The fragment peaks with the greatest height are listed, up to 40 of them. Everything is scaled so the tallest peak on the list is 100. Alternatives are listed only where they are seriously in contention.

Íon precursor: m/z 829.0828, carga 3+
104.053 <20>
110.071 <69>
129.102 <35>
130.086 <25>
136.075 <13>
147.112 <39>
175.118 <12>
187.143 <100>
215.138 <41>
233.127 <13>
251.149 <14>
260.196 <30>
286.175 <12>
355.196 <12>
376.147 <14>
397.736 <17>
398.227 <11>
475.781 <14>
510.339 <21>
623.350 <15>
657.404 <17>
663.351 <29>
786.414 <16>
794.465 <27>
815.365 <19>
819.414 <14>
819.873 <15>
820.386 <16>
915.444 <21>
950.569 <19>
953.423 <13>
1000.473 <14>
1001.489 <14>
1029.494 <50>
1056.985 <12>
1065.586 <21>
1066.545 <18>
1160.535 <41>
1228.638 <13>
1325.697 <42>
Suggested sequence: TLASLHYENMPYDGVHFHILK
Probability correct: 0.99
PTMs: none | Monoisotopic mass: 2484.2260 Da | Precursor mass error: +0.2 ppm | Explained intensity: 83% | Measured neutral mass: 2484.227 Da
Explained peaks:
ion	m/z
y3++	187.143
imm(H)	110.071
b9	1029.494
y11	1325.697
b2	215.138
b10	1160.535
y1	147.112
y1-H2O	129.102
y2	260.196
y11++	663.351
y6	794.465
y1-NH3	130.086
y9	1065.586
b8	915.444
y4	510.339
imm(M)	104.053
y6++	397.736
y5	657.404
b7	786.414
b6	623.350
int. PYD	376.147
y16++	1000.473
y8++	475.781
int. LH	251.149
y10	1228.638
imm(Y)	136.075
b4-H2O	355.196
b3	286.175
b18++	1056.985

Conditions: Proteins were proteolysed with trypsin. Instrument for these spectra: Q Exactive HF.